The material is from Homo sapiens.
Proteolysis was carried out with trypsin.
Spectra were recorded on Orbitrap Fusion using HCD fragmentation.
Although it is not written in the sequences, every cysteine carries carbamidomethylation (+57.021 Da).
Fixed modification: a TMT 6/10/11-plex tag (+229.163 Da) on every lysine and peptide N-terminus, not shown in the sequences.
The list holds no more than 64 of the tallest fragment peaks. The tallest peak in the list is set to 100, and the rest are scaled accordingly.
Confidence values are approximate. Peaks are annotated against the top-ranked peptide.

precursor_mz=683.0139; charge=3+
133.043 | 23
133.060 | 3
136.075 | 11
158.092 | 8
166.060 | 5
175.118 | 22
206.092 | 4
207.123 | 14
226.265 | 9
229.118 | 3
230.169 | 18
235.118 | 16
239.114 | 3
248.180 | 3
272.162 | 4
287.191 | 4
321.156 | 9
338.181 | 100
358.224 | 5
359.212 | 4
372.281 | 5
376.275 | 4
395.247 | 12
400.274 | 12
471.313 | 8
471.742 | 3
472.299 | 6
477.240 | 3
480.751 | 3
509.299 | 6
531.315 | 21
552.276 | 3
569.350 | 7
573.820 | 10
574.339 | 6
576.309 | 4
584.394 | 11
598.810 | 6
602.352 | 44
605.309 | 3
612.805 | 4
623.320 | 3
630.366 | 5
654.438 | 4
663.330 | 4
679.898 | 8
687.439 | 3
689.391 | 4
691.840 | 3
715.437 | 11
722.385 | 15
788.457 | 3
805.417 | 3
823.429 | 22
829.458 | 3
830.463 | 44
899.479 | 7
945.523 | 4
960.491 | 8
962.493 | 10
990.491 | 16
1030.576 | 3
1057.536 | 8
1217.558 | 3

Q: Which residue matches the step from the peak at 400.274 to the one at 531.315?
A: For a gap of 131.041, the match is methionine (M), with residue mass 131.040.

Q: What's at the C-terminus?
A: Arginine [R].

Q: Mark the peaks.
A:
- 175.118: y1 +R
- 338.181: y2 +Y
- 552.276: y4 +VD
- 722.385: y6 +GI
- 823.429: y7 +T
- 960.491: y8 +H
- 480.751: y8++
- 1057.536: y9 +P
- 287.191: b1 +G
- 400.274: b2 +L
- 531.315: b3 +M
- 602.352: b4 +A
- 715.437: b5 +I
- 830.463: b6 +D
- 990.491: b7 +C
- 612.805: b9++ +PH
- 663.330: b10++ +T
- 691.840: b11++ +G
- 158.092: y1-NH3
- 321.156: y2-NH3
- 805.417: y7-H2O
- 471.742: y8-H2O++
- 372.281: a2
- 687.439: a5
- 962.493: a7
- 207.123: internal PH-CO
- 229.118: internal ID
- 235.118: internal PH
- 239.114: internal HT
- 272.162: internal TGI
- 133.043: imm C(cam)
- 136.075: imm Y
- 230.169: intact tag

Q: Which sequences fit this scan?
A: GLMAIDCPHTGIVDYR
Confidence in the match: 0.99

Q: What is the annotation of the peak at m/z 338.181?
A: m/z 338.181 is y2: the last 2 residues (YR), charge 1+.

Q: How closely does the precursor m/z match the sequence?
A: The expected m/z is 683.0149, making the error -1.5 ppm.

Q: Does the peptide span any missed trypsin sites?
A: Missed cleavages: none.

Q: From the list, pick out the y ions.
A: y1, y2, y4, y6, y7, y8 and y9.